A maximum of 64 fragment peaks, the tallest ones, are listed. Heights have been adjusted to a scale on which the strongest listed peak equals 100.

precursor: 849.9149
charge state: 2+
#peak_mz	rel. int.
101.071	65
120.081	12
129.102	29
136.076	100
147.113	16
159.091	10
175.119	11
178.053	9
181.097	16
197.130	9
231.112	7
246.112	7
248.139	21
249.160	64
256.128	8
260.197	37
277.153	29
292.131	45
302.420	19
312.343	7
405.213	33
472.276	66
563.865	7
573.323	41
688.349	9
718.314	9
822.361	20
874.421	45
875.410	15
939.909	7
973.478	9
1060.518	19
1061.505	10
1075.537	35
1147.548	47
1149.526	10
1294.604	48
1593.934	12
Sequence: IYQFSSVGEDTPDLK [0.99]
PTMs: none; Chemical formula: C76H115N17O27; Calculated monoisotopic mass: 1697.8148 Da; Explained intensity: 74%; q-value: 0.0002; Order taken from the database: I1-Y2, G8-E9, P12-D13
Annotated peaks: 147.113 y1; 260.197 y2; 472.276 y4; 573.323 y5; 688.349 y6; 874.421 y8; 973.478 y9; 1060.518 y10; 1147.548 y11; 1294.604 y12; 277.153 b2; 405.213 b3; 129.102 y1-H2O; 249.160 a2; 292.131 internal-YQ; 101.071 imm(Q); 120.081 imm(F); 136.076 imm(Y)

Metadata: Digest: trypsin. Recorded on Orbitrap Fusion. The peak lists were processed by MaxQuant, which moves fragments of known charge to their 1+ m/z.